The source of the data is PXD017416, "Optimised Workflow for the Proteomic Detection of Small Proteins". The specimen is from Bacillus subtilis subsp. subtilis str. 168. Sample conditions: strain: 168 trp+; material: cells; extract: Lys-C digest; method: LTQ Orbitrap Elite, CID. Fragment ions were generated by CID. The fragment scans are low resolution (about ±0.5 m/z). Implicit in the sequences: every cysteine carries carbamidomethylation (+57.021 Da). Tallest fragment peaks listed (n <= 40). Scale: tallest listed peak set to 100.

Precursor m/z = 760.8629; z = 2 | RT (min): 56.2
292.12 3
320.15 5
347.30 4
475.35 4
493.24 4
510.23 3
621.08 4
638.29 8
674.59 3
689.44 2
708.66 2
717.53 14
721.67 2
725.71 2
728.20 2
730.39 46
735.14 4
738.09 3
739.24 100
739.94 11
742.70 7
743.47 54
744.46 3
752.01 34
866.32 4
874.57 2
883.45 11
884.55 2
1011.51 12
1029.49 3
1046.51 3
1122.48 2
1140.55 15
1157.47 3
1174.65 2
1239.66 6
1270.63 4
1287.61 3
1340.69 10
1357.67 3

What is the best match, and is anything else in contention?
(+43.01)-HTVEQNMYQLSK
ID confidence: 0.90

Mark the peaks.
347.30 y3, 475.35 y4, 493.24 b4-NH3, 510.23 b4, 752.01 p-H2O 2+, 866.32 b7-NH3, 883.45 y7 or b7, 1011.51 y8, 1029.49 b8-NH3, 1046.51 b8, 1122.48 y9-H2O, 1140.55 y9, 1157.47 b9-NH3, 1174.65 b9, 1239.66 y10, 1270.63 b10-NH3, 1287.61 b10, 1340.69 y11, 1357.67 b11-NH3

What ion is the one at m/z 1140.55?
The ion observed at m/z 1140.55 is y9. It represents the last 9 residues (EQNMYQLSK), charge 1+.

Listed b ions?
b4, b8, b9 and b10.

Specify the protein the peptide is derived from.
ATP-dependent 6-phosphofructokinase (pfkA, O34529), residues 304 to 315.

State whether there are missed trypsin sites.
Count: 0.